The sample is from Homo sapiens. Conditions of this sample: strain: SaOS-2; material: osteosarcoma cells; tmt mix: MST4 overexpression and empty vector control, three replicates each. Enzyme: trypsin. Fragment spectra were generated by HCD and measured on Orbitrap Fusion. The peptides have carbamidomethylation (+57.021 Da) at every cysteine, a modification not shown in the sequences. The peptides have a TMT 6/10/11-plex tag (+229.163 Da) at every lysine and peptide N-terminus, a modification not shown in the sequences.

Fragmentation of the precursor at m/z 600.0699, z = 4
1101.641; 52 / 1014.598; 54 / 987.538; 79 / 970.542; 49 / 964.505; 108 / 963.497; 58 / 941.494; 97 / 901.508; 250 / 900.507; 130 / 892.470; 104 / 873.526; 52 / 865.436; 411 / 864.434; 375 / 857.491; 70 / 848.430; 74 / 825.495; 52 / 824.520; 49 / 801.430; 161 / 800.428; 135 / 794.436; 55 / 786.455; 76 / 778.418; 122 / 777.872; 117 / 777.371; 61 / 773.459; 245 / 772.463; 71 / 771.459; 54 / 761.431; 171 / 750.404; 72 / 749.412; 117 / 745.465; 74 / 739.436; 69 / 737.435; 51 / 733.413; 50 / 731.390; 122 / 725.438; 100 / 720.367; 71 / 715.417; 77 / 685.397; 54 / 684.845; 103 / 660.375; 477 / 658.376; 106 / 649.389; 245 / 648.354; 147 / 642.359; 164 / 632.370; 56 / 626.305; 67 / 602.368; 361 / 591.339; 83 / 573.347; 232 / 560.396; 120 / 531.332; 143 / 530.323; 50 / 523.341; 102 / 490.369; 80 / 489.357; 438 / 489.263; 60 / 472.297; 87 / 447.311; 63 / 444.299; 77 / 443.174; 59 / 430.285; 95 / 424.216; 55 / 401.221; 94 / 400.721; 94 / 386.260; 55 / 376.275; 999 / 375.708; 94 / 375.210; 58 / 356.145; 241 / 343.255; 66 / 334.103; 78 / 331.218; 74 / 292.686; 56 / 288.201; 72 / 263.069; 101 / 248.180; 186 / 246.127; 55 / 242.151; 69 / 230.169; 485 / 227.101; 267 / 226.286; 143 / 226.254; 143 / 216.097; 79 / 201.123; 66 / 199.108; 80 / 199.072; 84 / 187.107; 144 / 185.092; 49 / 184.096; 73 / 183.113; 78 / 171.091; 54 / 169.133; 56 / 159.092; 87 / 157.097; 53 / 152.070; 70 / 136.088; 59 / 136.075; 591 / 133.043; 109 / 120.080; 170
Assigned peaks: y1 = 376.275; y2 = 489.357; y3 = 649.389; y5 = 941.494; b1 = 331.218; b2 = 444.299; b3 = 573.347; b4 = 660.375; b5 = 773.459; b6 = 901.508; b7 = 1014.598; b8 = 1101.641; y3-NH3 = 632.370; b4-H2O = 642.359; a5 = 745.465; a6 = 873.526; internal-PEE = 356.145; internal-SPEE = 443.174; imm C(cam) = 133.043; imm Y = 136.075; cleaved tag = 230.169
Top hit: TIESIQLSPEEYECLK [high, 99%]
Modified residues: only the fixed ones | Chemical formula: C100[13C]8H175N21[15N]2O35S | Calculated monoisotopic mass: 2396.2551 Da | Mass error: -1.9 ppm | Bonds covered: 12 of 15 | Organism: Homo sapiens | Precursor neutral mass: 2396.250 Da | Residues whose order the peaks leave open: P9-E11, Y12-E13